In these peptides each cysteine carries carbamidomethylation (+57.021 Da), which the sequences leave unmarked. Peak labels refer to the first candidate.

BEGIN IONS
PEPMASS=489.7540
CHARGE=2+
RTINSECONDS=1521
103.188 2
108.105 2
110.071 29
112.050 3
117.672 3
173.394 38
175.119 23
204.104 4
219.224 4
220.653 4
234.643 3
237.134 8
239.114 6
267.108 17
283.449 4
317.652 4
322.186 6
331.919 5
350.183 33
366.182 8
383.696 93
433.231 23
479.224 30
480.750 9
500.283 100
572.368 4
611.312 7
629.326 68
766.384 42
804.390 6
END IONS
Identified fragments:
m/z 175.119: y1 +R
m/z 500.283: y4 +PLD
m/z 629.326: y5 +E
m/z 766.384: y6 +H
m/z 383.696: y6^2
m/z 433.231: y7^2 +V
m/z 350.183: b3 +[Acetyl]-AVH
m/z 479.224: b4 +E
m/z 804.390: b7 +PLD
m/z 611.312: y5-H2O
m/z 322.186: a3
m/z 480.750: prec-H2O^2
m/z 237.134: int VH
m/z 239.114: int HE-CO
m/z 267.108: int HE
m/z 110.071: imm H
Putative peptide: [Acetyl]-AVHEPLDR
How sure: 0.99
Calculated monoisotopic mass: 977.4930 Da; Precursor error: +0.4 ppm; Backbone bonds with an ion: 5 of 7; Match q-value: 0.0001; Source protein: Thiol-disulfide oxidoreductase ResA (resA, A0A0D8FRP4); Organism: Ferrimicrobium acidiphilum; Measured neutral mass: 977.493 Da; Stretches of unproven order: P5-D7

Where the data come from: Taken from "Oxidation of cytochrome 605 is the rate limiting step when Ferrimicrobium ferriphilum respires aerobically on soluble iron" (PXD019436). Sample origin: Ferrimicrobium acidiphilum DSM 19497. Recorded for this sample: run type: fraction series; strain: DSM 19497; material: cells; fraction: basic reverse phase fraction 02. Protein cleavage by trypsin. Acquisition: HCD on Orbitrap Fusion.